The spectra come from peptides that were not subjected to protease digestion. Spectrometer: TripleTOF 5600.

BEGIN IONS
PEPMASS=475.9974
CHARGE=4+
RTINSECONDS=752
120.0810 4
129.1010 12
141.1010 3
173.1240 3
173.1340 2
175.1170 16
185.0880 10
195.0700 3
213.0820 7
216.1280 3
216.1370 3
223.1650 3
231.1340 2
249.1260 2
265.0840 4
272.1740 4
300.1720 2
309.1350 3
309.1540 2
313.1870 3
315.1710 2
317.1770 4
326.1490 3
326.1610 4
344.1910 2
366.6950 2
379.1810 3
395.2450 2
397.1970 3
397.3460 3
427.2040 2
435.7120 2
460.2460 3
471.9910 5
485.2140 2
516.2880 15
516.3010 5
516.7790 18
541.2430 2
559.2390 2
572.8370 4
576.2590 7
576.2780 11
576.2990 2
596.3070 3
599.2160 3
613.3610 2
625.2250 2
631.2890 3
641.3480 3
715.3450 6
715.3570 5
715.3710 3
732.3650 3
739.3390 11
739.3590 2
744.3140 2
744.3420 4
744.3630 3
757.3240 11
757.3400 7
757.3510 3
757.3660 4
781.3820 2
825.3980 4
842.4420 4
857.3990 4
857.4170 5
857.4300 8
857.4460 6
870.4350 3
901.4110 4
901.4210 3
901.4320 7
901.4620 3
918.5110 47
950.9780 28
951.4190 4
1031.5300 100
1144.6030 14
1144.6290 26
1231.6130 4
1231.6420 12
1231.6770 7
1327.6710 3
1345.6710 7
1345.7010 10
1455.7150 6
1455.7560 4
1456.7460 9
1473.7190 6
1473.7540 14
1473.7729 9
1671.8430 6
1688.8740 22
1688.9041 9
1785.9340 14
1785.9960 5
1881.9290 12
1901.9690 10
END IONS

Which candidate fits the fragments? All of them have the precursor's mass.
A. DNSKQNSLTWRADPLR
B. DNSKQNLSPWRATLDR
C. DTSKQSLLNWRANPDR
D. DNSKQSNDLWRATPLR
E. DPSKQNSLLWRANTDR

E, i.e. DPSKQNSLLWRANTDR.

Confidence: 0.99
Ion assignments: 175.1170 is y1, 272.1740 is LW-CO internal, 300.1720 is LW internal, 313.1870 is PSK internal, 344.1910 is SKQ internal, 366.6950 is y6^2, 379.1810 is b7^2, 427.2040 is b8-NH3^2, 435.7120 is b8^2, 559.2390 is y5-NH3, 576.2780 is y5, 576.2990 is b10-H2O^2, 715.3450 is y6-NH3, 732.3650 is y6, 739.3390 is b7-H2O, 757.3510 is b7, 870.4350 is b8, 901.4320 is y7-NH3, 950.9780 is parent^2, 1031.5300 is y8, 1144.6290 is y9, 1231.6420 is y10, 1327.6710 is y11-H2O, 1345.7010 is y11, 1455.7560 is y12-H2O, 1456.7460 is y12-NH3, 1473.7540 is y12, 1671.8430 is y14-NH3, 1688.8740 is y14, 1785.9340 is y15